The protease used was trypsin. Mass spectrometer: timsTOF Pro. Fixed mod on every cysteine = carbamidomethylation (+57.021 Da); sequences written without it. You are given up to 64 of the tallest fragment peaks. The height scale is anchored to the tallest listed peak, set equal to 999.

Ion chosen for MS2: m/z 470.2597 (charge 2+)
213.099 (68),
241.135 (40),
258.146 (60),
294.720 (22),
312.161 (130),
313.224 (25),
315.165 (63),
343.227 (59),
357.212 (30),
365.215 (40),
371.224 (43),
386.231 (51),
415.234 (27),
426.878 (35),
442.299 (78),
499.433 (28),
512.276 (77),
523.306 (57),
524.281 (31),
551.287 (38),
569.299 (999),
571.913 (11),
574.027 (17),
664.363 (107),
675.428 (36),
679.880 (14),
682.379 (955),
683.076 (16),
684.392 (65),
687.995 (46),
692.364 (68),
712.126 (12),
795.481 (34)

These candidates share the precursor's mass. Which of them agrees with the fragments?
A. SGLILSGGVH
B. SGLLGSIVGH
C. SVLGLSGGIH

The answer is B. Matches (b and y ions) = 6 for A, 8 for B and 1 for C.

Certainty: 99%
Annotation:
y2	213.099
b3	258.146
y3	312.161
int(GSIV)	357.212
b4	371.224
y5	512.276
y6-H2O	551.287
y6	569.299
y7-H2O	664.363
y7	682.379
y8	795.481